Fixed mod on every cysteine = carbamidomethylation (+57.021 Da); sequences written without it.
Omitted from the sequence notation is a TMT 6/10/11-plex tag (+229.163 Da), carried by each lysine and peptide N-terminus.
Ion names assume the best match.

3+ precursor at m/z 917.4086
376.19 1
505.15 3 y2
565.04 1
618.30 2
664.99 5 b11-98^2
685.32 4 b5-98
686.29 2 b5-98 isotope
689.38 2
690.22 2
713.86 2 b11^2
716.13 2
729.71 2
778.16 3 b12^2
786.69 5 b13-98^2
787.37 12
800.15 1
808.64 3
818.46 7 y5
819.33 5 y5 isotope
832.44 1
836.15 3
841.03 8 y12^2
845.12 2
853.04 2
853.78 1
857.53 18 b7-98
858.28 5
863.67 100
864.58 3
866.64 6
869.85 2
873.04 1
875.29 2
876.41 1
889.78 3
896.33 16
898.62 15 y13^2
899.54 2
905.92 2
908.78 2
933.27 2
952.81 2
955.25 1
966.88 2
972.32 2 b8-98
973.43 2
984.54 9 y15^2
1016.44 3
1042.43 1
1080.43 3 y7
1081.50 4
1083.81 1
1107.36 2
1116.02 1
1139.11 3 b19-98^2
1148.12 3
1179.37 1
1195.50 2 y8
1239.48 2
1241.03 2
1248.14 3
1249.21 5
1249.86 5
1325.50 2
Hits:
#1 ESVAS[Phospho]GDDRAEEDM[Oxidation]DEAIEK - 70%
#2 ES[Phospho]VASGDDRAEEDM[Oxidation]DEAIEK - 30%
Positional isomers that this scan does not fully resolve.

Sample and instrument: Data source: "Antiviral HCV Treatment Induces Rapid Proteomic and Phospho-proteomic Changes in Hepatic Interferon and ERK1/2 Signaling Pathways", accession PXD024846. This one is from Homo sapiens. The study asks how the liver proteome and phosphoproteome change when chronic hepatitis C is treated with direct-acting antivirals. Paired liver biopsies from 8 patients, taken before and immediately after treatment, were TMT-labelled and analysed for global proteins and phosphopeptides. The sample: material: liver biopsy; clinical group: chronic hepatitis C virus infection; treatment: before and after direct-acting antiviral therapy mixed in TMT plex. Spectra were acquired on Orbitrap Fusion. Fragments were measured at unit resolution, so match them within 0.5 m/z.